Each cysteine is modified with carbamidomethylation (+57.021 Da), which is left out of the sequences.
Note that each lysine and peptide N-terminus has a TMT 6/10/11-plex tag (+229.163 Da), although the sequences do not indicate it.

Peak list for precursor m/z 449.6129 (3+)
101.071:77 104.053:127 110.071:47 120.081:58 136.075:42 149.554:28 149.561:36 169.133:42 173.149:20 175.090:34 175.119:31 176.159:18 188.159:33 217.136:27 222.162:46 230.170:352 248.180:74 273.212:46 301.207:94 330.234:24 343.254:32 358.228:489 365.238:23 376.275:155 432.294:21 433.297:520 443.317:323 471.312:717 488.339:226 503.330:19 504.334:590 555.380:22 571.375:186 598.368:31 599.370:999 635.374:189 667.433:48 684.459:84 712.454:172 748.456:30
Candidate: AGIQIMAGK [very high]
Chemical formula: C54[13C]8H109N13[15N]2O15S
Precursor error: +0.8 ppm
Observed mass: 1345.817 Da
Ions assigned: 376.275 -> y1; 433.297 -> y2; 504.334 -> y3; 635.374 -> y4; 748.456 -> y5; 301.207 -> b1; 358.228 -> b2; 471.312 -> b3; 599.370 -> b4; 712.454 -> b5; 273.212 -> a1; 330.234 -> a2; 443.317 -> a3; 571.375 -> a4; 684.459 -> a5; 101.071 -> imm(Q); 104.053 -> imm(M); 230.170 -> cleaved tag

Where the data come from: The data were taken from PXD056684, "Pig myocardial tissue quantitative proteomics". Sample origin: Sus scrofa domesticus. Conditions of this sample: strain: Large White; material: myocardial tissue. Protease for the digest: trypsin. Data were collected with HCD fragmentation on Orbitrap Fusion.